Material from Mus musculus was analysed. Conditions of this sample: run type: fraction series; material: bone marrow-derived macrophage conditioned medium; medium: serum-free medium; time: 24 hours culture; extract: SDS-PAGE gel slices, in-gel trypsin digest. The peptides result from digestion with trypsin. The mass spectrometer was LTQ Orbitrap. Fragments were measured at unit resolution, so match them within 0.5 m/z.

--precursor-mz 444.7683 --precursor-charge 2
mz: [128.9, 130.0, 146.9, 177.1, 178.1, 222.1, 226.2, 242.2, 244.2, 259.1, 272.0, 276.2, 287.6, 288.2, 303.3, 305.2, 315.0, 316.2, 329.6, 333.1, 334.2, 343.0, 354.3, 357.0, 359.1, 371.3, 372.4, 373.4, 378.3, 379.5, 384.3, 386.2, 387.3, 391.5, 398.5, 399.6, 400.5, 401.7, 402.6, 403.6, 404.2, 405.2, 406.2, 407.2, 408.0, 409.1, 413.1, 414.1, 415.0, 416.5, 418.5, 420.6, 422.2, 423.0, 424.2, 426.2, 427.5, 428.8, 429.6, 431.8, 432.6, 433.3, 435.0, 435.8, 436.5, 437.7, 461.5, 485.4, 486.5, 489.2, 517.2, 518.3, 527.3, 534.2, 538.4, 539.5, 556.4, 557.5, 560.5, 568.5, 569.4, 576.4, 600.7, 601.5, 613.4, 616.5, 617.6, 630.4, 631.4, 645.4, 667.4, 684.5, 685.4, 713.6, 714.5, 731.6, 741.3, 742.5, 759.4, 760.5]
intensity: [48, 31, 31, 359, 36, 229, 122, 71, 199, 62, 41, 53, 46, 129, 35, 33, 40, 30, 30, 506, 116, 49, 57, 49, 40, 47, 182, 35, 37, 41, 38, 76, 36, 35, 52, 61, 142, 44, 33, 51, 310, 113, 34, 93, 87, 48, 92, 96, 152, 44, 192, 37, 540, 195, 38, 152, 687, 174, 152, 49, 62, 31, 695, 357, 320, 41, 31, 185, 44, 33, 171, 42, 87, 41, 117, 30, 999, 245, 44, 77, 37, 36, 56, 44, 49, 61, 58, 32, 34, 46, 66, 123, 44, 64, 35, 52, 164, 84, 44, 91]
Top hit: (+57.02)-FQALKPK (fair, 75%); else none of these (speculative, 25%)
Identified fragments: 177.1 is a1+, 226.2 is y2-H2O+, 244.2 is y2+, 305.2 is a2+, 333.1 is b2+, 354.3 is y3-H2O+, 372.4 is y3+, 373.4 is y3+ 13C, 386.2 is b3-H2O+, 404.2 is b3+, 405.2 is b3+ 13C, 485.4 is y4+, 486.5 is y4+ 13C, 517.2 is b4+, 518.3 is b4+ 13C, 538.4 is y5-H2O+, 539.5 is y5-H2O+ 13C, 556.4 is y5+, 557.5 is y5+ 13C, 645.4 is b5+, 667.4 is y6-NH3+, 684.5 is y6+, 685.4 is y6+ 13C